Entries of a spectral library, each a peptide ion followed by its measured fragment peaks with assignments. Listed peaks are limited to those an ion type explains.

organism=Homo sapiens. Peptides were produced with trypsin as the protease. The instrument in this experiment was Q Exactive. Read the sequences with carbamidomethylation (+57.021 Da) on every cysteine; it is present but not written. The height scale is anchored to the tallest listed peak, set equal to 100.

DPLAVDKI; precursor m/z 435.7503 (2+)
132.102[1] y1
143.118[3] int(AV-28)
157.133[4] int(LA-28)
171.112[4] int(AV)
183.149[7] int(PL-28)
185.092[27] a2
185.129[6] int(LA)
211.144[4] int(PL)
213.087[18] b2
244.129[24] int(DK)
260.197[25] y2
284.194[3] int(LAV)
286.138[2] int(AVD)
308.160[4] b3-18
326.171[14] b3
343.196[6] int(VDK)
375.223[40] y3
378.240[6] y7^2
397.209[19] b4
414.236[6] int(AVDK)
474.294[44] y4
527.318[8] y5-18
545.328[100] y5
658.412[46] y6
Conf.: high

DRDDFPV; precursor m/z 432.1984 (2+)
120.081[2] immonium F
215.139[11] y2
387.161[5] b3
502.190[100] b4
621.261[11] a5
649.257[83] b5
Conf.: fairly high

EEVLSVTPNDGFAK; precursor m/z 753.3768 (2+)
201.124[1] y2-17
212.103[1] int(PN)
231.097[2] a2
241.082[3] b2-18
259.092[13] b2
327.131[2] int(PND)
340.151[8] b3-18
358.161[9] b3
422.239[10] y4
453.234[1] b4-18
531.219[3] int(PNDGF)
540.265[3] b5-18
602.258[3] int(PNDGFA)
651.309[4] y6
730.349[4] y7-18
748.362[67] y7
849.410[62] y8
948.476[34] y9
1035.508[100] y10
1148.591[48] y11
Conf.: high

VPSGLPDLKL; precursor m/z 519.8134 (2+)
157.097[1] int(PS-28)
169.133[3] a2
185.092[3] int(PS)
197.129[3] b2
213.087[4] int(PD)
224.103[1] int(PSG-18)
242.113[5] int(PSG)
242.186[6] y2-18
258.146[1] int(SGL)
260.197[8] y2
355.198[18] int(PSGL)
373.281[14] y3
426.272[6] a5
454.266[21] b5
470.279[28] y9^2
567.277[17] int(PSGLPD)
585.361[46] y5
755.463[22] y7
842.497[100] y8
Conf.: high